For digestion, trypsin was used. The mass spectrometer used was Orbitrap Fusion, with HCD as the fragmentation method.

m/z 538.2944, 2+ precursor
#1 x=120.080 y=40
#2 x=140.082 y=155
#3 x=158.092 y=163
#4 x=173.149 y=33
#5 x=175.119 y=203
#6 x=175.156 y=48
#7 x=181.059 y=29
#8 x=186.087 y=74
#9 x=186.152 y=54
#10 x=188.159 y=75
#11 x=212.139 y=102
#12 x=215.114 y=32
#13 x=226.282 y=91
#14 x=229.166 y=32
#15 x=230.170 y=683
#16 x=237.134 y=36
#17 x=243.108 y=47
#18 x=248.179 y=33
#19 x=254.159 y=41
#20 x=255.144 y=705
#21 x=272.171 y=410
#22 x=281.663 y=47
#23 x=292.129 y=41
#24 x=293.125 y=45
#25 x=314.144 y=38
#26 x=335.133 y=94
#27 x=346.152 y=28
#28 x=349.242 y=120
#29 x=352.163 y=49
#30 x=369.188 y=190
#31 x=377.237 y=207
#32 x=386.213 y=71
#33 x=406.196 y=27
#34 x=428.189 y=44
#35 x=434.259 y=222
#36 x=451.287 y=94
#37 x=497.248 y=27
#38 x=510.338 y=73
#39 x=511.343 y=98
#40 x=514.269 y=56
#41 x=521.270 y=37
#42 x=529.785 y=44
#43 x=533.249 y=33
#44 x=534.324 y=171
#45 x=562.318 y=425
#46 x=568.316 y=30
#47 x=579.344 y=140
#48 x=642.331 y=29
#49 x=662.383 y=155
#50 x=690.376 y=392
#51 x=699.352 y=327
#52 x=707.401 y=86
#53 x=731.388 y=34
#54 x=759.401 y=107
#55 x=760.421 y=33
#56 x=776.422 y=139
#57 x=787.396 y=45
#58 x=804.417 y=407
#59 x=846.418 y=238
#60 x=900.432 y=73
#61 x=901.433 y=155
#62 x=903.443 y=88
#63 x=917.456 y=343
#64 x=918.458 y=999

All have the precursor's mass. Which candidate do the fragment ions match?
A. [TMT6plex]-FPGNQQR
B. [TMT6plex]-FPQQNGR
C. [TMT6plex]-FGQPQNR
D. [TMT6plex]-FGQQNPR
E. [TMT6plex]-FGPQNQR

Choice D ([TMT6plex]-FGQQNPR). A count of matched b and y ions gives 3 for A, 3 for B, 7 for C, 11 for D and 5 for E.

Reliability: confident
Interpreted peaks:
imm(F)	120.080
y1-NH3	158.092
y1	175.119
int. GQ	186.087
int. QN-CO	215.114
whole tag	230.170
int. QN	243.108
y2-H2O	254.159
y2-NH3	255.144
y2	272.171
int. GQQ	314.144
a1	349.242
y3-NH3	369.188
b1	377.237
y3	386.213
int. GQQN	428.189
b2	434.259
y4-NH3	497.248
y4	514.269
p-NH3(2+)	529.785
a3	534.324
b3	562.318
y5	642.331
a4	662.383
b4	690.376
y6	699.352
a5	776.422
b5-NH3	787.396
b5	804.417